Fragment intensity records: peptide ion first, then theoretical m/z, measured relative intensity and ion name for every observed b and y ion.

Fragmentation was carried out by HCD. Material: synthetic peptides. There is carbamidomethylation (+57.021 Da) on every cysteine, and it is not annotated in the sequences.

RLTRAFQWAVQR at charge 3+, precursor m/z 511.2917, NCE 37
1005.5265 : 91 (y8)
934.4894 : 91 (y7)
787.4210 : 151 (y6)
745.4468 : 30 (b6)
688.3833 : 1000 (y11++)
679.3780 : 182 (b11++)
659.3624 : 515 (y5)
631.8412 : 151 (y10++)
615.3488 : 364 (b10++)
565.8145 : 606 (b9++)
530.2960 : 303 (b8++)
473.2831 : 606 (y4)
437.2563 : 182 (b7++)
402.2459 : 242 (y3)
371.2401 : 61 (b3)
303.1775 : 121 (y2)
270.1924 : 61 (b2)
264.1743 : 121 (b4++)
175.1190 : 727 (y1)

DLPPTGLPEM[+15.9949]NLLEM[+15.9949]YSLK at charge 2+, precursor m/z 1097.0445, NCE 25
1499.7120 : 30 (y12)
982.9890 : 1000 (y17++)
786.3702 : 10 (y6)
750.3597 : 10 (y12++)
694.3770 : 120 (b7)
581.2930 : 20 (b6)
326.1711 : 20 (b3)
229.1183 : 10 (b2)

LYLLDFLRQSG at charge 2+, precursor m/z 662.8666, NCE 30
1211.6418 : 80 (y10)
1048.5786 : 590 (y9)
1034.6033 : 50 (b8)
935.4945 : 630 (y8)
822.4105 : 690 (y7)
707.3835 : 300 (y6)
618.3497 : 20 (b5)
560.3151 : 160 (y5)
524.7929 : 30 (y9++)
503.3228 : 10 (b4)
447.2310 : 180 (y4)
390.2387 : 380 (b3)
291.1299 : 20 (y3)
277.1547 : 1000 (b2)
163.0713 : 20 (y2)

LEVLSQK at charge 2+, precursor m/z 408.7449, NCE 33
703.3985 : 400 (y6)
574.3559 : 790 (y5)
475.2875 : 530 (y4)
362.2034 : 1000 (y3)
342.2024 : 120 (b3)
275.1714 : 210 (y2)
243.1339 : 780 (b2)
147.1128 : 300 (y1)

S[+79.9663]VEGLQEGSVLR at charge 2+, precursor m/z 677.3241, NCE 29
1087.5742 : 280 (y10)
958.5316 : 1000 (y9)
901.5101 : 200 (y8)
788.4261 : 880 (y7)
660.3675 : 570 (y6)
544.2908 : 110 (y10++)
531.3250 : 440 (y5)
474.3035 : 50 (y4)
453.1381 : 70 (b4)
396.1166 : 90 (b3)
394.7167 : 60 (y7++)
387.2714 : 70 (y3)
288.2030 : 90 (y2)
267.0740 : 120 (b2)
175.1190 : 120 (y1)

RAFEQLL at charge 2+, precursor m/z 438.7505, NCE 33
745.3992 : 170 (b6)
632.3151 : 1000 (b5)
504.2565 : 640 (b4)
375.2139 : 230 (b3)
252.6319 : 10 (b4++)
245.1860 : 90 (y2)
228.1455 : 30 (b2)
132.1019 : 270 (y1)

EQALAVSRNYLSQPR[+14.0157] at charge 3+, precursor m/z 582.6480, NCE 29
891.4683 : 20 (y7)
808.9470 : 20 (y14++)
744.9177 : 870 (y13++)
709.3992 : 460 (y12++)
652.8571 : 1000 (y11++)
617.3386 : 480 (y10++)
614.3621 : 60 (y5)
567.8044 : 260 (y9++)
524.2883 : 20 (y8++)
501.2780 : 120 (y4)
414.2459 : 20 (y3)
329.1456 : 50 (b3)
286.1874 : 30 (y2)
258.1085 : 80 (b2)
189.1346 : 20 (y1)